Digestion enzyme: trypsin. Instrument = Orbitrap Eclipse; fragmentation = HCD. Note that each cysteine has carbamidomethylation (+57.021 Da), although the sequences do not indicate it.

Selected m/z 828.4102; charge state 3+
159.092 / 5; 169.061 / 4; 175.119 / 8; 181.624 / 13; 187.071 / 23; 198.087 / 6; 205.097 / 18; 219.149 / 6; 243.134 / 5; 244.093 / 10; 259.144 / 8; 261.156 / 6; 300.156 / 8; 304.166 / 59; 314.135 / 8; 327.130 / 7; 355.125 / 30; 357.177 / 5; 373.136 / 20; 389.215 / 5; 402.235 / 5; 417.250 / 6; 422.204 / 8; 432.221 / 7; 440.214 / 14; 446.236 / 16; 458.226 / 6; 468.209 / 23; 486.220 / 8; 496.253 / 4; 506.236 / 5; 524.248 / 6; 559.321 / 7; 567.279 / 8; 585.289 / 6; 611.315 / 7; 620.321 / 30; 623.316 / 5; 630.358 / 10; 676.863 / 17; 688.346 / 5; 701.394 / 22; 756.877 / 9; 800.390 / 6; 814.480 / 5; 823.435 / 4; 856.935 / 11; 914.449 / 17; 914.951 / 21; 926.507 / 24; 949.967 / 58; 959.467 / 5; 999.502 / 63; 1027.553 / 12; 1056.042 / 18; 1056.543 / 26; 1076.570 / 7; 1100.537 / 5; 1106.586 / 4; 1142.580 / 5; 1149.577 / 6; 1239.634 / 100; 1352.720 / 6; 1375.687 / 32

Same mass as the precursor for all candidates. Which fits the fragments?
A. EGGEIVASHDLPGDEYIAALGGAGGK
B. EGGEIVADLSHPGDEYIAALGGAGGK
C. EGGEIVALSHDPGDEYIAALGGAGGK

Option B: EGGEIVADLSHPGDEYIAALGGAGGK.

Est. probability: 0.99
Fragment ions:
b2-H2O	169.061
b2	187.071
int. EI	243.134
b3	244.093
y3	261.156
int. GEI	300.156
b4-H2O	355.125
int. GGEI	357.177
b4	373.136
y5	389.215
y6	446.236
a5	458.226
b5-H2O	468.209
b5	486.220
y7	559.321
b6-H2O	567.279
b6	585.289
y13^2+	611.315
y8	630.358
y15^2+	688.346
y9	701.394
y16^2+	756.877
y17^2+	800.390
y10	814.480
y18^2+	856.935
y19^2+	914.449
y19^2+ isotope	914.951
y20^2+	949.967
y21^2+	999.502
y22^2+	1056.042
y22^2+ isotope	1056.543
y12	1106.586
y15	1375.687
Another precursor seems to contribute: GFVLPDTPQGLVGEAR, 2+, precursor 828.44. Ions: y1 175.119, b2 205.097, b3 304.166, b4 417.250, y4 432.221, y9 926.507, y10 1027.553, y11 1142.580, y12 1239.634, y13 1352.720